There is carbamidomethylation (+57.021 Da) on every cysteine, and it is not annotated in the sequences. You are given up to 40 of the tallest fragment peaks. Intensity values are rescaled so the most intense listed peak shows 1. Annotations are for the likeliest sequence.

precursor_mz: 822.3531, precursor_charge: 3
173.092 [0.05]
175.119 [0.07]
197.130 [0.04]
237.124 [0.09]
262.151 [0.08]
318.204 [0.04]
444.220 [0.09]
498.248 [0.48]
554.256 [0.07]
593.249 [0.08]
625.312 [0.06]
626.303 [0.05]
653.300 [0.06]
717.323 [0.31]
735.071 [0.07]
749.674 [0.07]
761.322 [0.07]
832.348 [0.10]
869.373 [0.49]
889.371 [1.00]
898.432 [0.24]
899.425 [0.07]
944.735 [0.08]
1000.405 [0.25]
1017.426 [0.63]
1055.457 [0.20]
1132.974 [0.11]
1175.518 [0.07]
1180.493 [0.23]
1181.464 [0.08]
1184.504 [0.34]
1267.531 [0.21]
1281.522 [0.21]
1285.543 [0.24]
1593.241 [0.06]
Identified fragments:
175.119 y1 +R
262.151 y2 +S
554.256 y4 +YE
717.323 y5 +Y
832.348 y6 +D
889.371 y7 +G
1017.426 y8 +Q
1180.493 y9 +Y
1281.522 y10 +T
653.300 b5
869.373 b7 +SE
1055.457 b8 +W
1184.504 b9 +E
1285.543 b10 +T
1000.405 y8-17
1267.531 b10-18
625.312 a5
Best hit: GREFYSEWETYQGDYYESR
Confidence in the match: 0.99
Modified residues: none
Monoisotopic mass: 2464.0244 Da
Precursor error: +5.3 ppm
Matched intensity: 71%
Backbone bonds with an ion: 12 of 18
From protein: Msx2-interacting protein (SPEN, Q96T58)
Organism: Homo sapiens
Precursor neutral mass: 2464.037 Da
Order taken from the database: G1-Y5, S6-E7, Y16-E17

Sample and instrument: Species of origin: Homo sapiens. The sample: strain: HEK293T; material: cells. For digestion, trypsin was used. Ion dissociation was performed by HCD.